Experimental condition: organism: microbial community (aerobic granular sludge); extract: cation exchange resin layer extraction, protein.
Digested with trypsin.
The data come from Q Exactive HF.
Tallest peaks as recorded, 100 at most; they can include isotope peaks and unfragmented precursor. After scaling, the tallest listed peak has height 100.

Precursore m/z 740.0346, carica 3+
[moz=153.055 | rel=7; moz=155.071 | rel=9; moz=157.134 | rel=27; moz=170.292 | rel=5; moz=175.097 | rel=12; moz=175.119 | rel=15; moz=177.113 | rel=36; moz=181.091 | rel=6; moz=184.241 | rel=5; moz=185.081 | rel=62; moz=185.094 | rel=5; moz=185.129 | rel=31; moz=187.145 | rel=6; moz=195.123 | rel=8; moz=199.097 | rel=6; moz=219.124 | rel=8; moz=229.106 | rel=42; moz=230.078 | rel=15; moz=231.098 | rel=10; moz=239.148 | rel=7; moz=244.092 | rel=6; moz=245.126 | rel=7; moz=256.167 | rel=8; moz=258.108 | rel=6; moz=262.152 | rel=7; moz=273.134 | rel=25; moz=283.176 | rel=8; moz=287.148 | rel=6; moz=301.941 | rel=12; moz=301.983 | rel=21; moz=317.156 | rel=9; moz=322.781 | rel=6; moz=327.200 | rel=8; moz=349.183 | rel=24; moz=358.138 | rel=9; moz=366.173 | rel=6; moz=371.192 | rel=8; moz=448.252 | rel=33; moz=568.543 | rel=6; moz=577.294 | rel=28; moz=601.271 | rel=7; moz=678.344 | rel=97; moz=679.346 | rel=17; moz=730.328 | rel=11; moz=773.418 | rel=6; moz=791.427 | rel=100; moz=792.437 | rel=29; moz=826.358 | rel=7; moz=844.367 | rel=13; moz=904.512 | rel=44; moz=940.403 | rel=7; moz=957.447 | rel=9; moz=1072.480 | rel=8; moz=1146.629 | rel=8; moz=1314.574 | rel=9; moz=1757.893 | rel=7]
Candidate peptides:
1. LAADTEENIDNQLLTEVSSR (0.99)
PTMs: none; Chemical formula: C91H152N26O38; Calculated monoisotopic mass: 2217.0761 Da; Precursor neutral mass: 2217.082 Da; Order taken from the database: L1-A2, T5-E7, N11-Q12
Explained peaks: y7 = 791.43, y6 = 678.34, y8 = 904.51, y4 = 448.25, b2 = 185.13, y7 13C = 792.44, y5 = 577.29, a2 = 157.13, y3 = 349.18, y6 13C = 679.35, DN internal = 230.08, y1 = 175.12, b8 = 844.37, y3²⁺ = 175.10, b7 = 730.33, TE internal = 231.10, DNQ internal = 358.14, b12 = 1314.57, b9 = 957.45, b4 = 371.19, y10 = 1146.63, b10 = 1072.48, b3 = 256.17, b8-H2O = 826.36, y2 = 262.15, y2-NH3 = 245.13, AAD internal = 258.11, y7-H2O = 773.42, EN internal = 244.09